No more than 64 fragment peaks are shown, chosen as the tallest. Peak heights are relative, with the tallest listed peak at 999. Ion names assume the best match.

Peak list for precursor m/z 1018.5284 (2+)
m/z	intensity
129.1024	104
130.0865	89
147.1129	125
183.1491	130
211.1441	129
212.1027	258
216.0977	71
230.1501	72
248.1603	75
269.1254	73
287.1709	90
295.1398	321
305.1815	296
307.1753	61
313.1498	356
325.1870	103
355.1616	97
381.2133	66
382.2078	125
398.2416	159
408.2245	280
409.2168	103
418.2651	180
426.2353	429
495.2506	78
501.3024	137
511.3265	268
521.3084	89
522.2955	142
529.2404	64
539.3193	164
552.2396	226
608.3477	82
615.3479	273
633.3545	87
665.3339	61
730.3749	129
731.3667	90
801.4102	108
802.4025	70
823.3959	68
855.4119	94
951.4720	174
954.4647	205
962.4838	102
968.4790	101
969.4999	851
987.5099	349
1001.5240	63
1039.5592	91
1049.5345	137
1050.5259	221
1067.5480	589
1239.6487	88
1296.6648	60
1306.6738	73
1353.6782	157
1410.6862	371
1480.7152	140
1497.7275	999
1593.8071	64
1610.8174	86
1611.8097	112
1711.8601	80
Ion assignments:
ion	m/z
y1-H2O	129.1024
y1-NH3	130.0865
y1	147.1129
a2	183.1491
b2	211.1441
internal PN	212.1027
internal NT	216.0977
y2-H2O	230.1501
y2	248.1603
y3-H2O	287.1709
internal PNT-H2O	295.1398
y3	305.1815
b3-H2O	307.1753
internal PNT	313.1498
b3	325.1870
internal PAAD	355.1616
internal NVPA	382.2078
a4	398.2416
b4-H2O	408.2245
y4	418.2651
b4	426.2353
y5	501.3024
a5	511.3265
b5-H2O	521.3084
b5-NH3	522.2955
b5	539.3193
internal PAADNT(-18.01)	552.2396
y6	615.3479
y7	730.3749
y8	801.4102
b11	968.4790
y10	969.4999
a12	1039.5592
b12-H2O	1049.5345
b12-NH3	1050.5259
b12	1067.5480
y14	1296.6648
b15	1306.6738
y15	1353.6782
y16	1410.6862
y17-NH3	1480.7152
y17	1497.7275
y18	1610.8174
y18 isotope	1611.8097
y19	1711.8601
Candidate sequences:
1. LPNTLSGGGGNVPAADNT(-18.01)LGTK | fairly high, 85%
2. LPNTLSGGGGNVPAAD(-18.01)NTLGTK | very low, 5%
Mods: dehydration on T18 | Formula: C86H142N26O31 | Cleavages seen: 17 of 21 | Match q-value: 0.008 | Protein: IPTL-CTERM protein sorting domain-containing protein (MELA_00855, A0A564ZIL9) | Neutral mass: 2035.042 Da | Residues whose order the peaks leave open: L1-P2, G9-N11, P13-A14

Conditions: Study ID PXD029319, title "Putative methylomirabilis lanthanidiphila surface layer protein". Taxonomy: Candidatus Methylomirabilis lanthanidiphila. Experimental condition: material: enriched S-layer patches from bioreactor enrichment culture; medium: nitrite mineral medium with methane; extract: S-layer enrichment (SDS boiling, ultracentrifugation). Proteins were subjected to digestion with trypsin. Mass spectrometer used: Q Exactive.